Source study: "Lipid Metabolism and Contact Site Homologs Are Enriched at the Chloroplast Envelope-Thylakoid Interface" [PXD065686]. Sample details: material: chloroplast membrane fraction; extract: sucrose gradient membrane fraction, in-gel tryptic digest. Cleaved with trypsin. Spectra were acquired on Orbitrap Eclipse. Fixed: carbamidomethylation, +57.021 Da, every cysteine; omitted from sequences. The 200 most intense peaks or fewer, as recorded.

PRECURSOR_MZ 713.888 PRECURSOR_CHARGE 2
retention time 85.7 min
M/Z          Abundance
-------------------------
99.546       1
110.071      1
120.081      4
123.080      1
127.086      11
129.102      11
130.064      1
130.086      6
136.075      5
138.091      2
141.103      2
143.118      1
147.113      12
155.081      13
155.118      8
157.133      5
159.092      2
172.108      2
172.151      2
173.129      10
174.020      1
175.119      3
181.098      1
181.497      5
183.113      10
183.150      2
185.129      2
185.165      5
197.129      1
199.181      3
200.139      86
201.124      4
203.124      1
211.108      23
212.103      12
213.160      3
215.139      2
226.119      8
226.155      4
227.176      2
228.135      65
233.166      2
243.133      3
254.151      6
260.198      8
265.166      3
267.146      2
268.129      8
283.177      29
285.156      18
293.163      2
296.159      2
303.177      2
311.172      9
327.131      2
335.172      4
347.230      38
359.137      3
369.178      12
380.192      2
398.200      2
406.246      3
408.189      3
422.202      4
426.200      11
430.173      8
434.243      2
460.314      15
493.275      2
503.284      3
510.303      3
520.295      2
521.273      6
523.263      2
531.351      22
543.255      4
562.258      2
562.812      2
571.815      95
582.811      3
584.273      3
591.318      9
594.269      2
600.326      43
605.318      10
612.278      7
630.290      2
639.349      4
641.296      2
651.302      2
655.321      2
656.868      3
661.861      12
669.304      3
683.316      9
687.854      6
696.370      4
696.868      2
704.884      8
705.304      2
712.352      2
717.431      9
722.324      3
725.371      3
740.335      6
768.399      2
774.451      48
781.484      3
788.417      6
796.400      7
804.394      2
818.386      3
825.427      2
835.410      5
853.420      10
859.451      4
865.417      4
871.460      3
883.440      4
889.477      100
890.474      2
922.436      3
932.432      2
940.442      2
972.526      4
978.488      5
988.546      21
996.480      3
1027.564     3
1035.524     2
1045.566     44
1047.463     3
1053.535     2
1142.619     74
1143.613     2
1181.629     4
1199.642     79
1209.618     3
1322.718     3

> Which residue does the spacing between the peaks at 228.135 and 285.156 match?
It works out to 57.021, which fits glycine (G) (residue mass 57.021).

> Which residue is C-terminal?
The residue is lysine (K).

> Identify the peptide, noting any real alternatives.
NLGPGVDGWAISLK, probability 0.99

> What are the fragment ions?
127.086 int GP-28, 129.102 y1-18, 130.086 y1-17, 147.113 y1, 155.081 int GP, 157.133 int AI-28, 159.092 Imm-W, 173.129 int IS-28, 183.113 int IS-18, 185.129 int AI, 200.139 a2, 201.124 int IS, 211.108 b2-17, 212.103 int GPG, 228.135 b2, 254.151 int PGV, 260.198 y2, 267.146 b3-18, 268.129 b3-17, 285.156 b3, 311.172 int GPGV, 347.230 y3, 359.137 int DGW, 369.178 int PGVD, 422.202 b5-17, 426.200 int PGVDG, 430.173 int DGWA, 460.314 y4, 521.273 b6-17, 531.351 y5, 562.812 y11-18^2, 571.815 y11^2, 591.318 y12-18^2, 600.326 y12^2, 612.278 int PGVDGW, 656.868 y13^2, 704.884 p-18^2, 717.431 y6, 774.451 y7, 889.477 y8, 890.474 y8 M+1, 988.546 y9, 1027.564 y10-18, 1045.566 y10, 1142.619 y11, 1143.613 y11 M+1, 1181.629 y12-18, 1199.642 y12

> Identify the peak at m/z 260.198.
At m/z 260.198: y2, corresponding to the last 2 residues (LK), charge 1+.

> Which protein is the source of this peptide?
ADP,ATP carrier protein (KIW84_077087, A0A9D4W1I7, Pisum sativum), residues 295 to 308.

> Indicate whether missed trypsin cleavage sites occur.
None were missed.